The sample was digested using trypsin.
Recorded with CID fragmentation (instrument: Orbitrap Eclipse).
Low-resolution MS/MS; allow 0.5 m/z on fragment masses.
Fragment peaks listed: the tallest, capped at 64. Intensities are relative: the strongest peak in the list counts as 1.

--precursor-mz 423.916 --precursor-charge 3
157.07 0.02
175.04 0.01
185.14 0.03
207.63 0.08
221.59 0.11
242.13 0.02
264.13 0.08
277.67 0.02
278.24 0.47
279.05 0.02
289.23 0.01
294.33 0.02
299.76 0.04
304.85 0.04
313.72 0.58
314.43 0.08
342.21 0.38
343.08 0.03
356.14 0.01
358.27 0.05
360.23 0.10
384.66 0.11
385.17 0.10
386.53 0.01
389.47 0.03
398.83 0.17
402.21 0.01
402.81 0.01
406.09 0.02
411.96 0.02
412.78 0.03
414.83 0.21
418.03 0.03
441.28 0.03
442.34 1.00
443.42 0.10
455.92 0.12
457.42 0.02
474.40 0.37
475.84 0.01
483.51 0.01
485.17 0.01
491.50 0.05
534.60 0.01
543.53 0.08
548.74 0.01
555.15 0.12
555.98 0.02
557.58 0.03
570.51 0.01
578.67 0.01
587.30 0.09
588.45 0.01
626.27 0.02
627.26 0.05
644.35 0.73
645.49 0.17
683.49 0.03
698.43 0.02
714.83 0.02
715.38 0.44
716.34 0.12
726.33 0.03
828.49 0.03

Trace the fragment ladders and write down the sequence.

For the precursor at m/z 423.916 in charge state 3+, the neutral mass is 1268.726 Da.

y ladder, read from the C-terminal end, beginning with water plus a proton (19.018):
y ion 360.23: +341.21 = a gap that this step does not resolve
y ion 474.40: +114.17 = N
y ion 587.30: +112.90 = L/I
y ion 644.35: +57.05 = G
y ion 715.38: +71.03 = A
y ion 828.49: +113.11 = L/I
MH+ - last y ion: 441.24 = H with the terminal +304.21

Starting from a proton (1.007), the b series reads from the N-terminus:
b1 442.34: +441.33 = H with the terminal +304.21
b ion 683.49: +241.15 = maybe L/I + Q; order not shown

Putting the steps together: (+304.21)-HLAGLN<341.21>. This is not a full sequence. Read L as L or I.

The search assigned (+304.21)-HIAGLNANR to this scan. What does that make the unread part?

341.21 = ANR (calculated 341.181)
Total: 1268.727 Da calculated, 1268.726 Da from the precursor.

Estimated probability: 0.99
Peak annotations:
y3 +ANR 360.23
y4 +N 474.40
y5 +L 587.30
y5(2+) 294.33
y6 +G 644.35
y7 +A 715.38
y7(2+) 358.27
y8 +I 828.49
y8(2+) 414.83
b1 +(+304.21)-H 442.34
b1(2+) 221.59
b2(2+) +I 278.24
b3(2+) +A 313.72
b4 +G 683.49
b5(2+) +L 398.83
b6(2+) +N 455.92
b7(2+) +A 491.50
y1-H2O 157.07
b4(2+) or y3-H2O 342.21
b1 isotope 443.42
y5 isotope 588.45
y6 isotope 645.49
y7 isotope 716.34